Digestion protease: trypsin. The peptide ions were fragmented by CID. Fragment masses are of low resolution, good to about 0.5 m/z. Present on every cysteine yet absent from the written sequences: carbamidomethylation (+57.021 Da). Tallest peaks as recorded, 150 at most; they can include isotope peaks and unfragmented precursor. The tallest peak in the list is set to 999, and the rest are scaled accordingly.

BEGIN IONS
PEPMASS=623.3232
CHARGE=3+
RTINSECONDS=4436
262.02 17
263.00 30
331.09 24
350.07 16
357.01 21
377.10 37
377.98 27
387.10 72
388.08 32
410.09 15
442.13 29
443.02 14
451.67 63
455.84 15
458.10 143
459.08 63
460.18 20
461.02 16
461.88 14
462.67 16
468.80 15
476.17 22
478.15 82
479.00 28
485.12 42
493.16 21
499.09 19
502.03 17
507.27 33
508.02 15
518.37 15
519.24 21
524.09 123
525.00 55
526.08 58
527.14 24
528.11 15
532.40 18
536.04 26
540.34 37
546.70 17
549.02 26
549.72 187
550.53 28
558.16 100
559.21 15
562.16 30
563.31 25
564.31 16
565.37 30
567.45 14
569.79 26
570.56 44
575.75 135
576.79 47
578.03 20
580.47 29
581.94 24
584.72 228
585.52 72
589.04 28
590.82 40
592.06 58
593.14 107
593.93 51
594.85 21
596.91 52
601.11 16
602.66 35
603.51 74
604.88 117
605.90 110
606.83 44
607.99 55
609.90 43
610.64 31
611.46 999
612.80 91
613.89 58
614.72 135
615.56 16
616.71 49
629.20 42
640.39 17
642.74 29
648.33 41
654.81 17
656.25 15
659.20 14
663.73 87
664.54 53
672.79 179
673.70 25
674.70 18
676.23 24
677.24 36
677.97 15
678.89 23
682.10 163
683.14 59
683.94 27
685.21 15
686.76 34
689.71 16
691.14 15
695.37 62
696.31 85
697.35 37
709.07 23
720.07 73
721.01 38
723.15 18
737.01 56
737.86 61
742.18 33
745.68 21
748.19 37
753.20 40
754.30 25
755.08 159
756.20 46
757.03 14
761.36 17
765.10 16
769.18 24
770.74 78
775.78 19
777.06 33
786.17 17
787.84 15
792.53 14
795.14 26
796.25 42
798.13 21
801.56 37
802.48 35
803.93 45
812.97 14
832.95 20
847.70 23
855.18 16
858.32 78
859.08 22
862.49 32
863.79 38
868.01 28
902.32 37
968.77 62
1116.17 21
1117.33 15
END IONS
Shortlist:
  AATSFPQVVLTAASFDSR [near certain]
PTMs: none; Precursor mass error: +0.1 ppm; Explained intensity: 35%; Bonds covered: 6 of 17; Measured neutral mass: 1866.948 Da; Residues whose order the peaks leave open: A1-S4, P6-T11, F15-R18
Ions assigned:
mz,ion
331.09,b4
478.15,b5
479.00,b5 isotope
524.09,y4
525.00,y4 isotope
549.72,b11-H2O++ or b11-NH3++
558.16,b11++
584.72,b12-H2O++
593.14,y5-H2O
611.46,y5
663.73,b14-H2O++
672.79,b14++
682.10,y6
683.14,y6 isotope
696.31,y13++
753.20,y7
754.30,y7 isotope